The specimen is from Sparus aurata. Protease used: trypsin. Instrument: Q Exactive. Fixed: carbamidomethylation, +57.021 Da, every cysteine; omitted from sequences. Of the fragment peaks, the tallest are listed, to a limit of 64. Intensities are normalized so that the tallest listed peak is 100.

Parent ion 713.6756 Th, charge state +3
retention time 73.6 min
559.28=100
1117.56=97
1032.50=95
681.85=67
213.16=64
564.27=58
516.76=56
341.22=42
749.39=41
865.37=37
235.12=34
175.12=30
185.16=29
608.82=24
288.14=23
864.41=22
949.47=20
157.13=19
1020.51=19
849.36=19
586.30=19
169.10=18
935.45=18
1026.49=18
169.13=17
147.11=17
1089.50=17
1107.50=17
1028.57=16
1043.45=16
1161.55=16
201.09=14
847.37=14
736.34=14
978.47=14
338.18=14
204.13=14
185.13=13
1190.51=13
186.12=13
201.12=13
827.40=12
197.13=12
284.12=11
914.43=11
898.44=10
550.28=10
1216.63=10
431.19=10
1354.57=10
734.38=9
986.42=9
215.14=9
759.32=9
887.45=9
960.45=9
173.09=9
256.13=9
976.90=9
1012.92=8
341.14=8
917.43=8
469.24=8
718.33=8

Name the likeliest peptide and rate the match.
{"HPAPFADELEPADGKPYER": "99%"}

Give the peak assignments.
175.12 [y_1] | 235.12 [b_2] | 284.12 [internal-PAD] | 288.14 [b_3-H2O] | 341.14 [internal-PADG] | 431.19 [internal-PFAD] | 469.24 [internal-PADGK] | 516.76 [y_9 2+] | 550.28 [b_5] | 564.27 [y_4] | 718.33 [b_7-H2O] | 736.34 [b_7] | 749.39 [y_6] | 847.37 [b_8-H2O] | 864.41 [y_7] | 865.37 [b_8] | 917.43 [y_16 2+] | 935.45 [y_8] | 960.45 [b_9-H2O] | 978.47 [b_9] | 1032.50 [y_9] | 1089.50 [b_10-H2O] | 1107.50 [b_10] | 1161.55 [y_10]
Apparently also in the isolation window: IAGSYEYYFGHGDTEQSGR, charge 3, m/z 712.98; its peaks: 185.13 [b_2] | 849.36 [y_8] | 986.42 [y_9] | 1043.45 [y_10] | 1190.51 [y_11]